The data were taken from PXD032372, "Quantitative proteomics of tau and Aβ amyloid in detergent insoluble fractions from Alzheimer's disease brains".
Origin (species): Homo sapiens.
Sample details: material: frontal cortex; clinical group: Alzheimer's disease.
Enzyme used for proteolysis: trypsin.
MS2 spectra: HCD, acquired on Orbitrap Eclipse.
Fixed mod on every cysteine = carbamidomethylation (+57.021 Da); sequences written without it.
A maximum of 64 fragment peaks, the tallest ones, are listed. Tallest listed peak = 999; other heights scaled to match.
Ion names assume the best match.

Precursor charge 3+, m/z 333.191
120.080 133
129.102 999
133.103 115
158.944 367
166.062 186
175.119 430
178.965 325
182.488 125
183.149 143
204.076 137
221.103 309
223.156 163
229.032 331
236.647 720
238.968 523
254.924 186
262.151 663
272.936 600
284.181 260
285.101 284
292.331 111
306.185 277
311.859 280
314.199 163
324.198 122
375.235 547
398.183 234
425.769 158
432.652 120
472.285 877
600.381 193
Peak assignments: y1 (175.12); y2 (262.15); y3 (375.24); y4 (472.29); y4(2+) (236.65); y5 (600.38); y7(2+) (425.77); y7(3+) (284.18); b2 (285.10); b3 (398.18); b2-CH4SO (221.10); prec-CH4SO(3+) (311.86)
Rank 1: M(ox)HLKPISR
Conf.: 0.99
PTMs: oxidation on M1
Chemical formula: C43H76N14O11S
Backbone bonds with an ion: 7 of 7
Peptide ends: one end was not made by the enzyme
Stretches of unproven order: none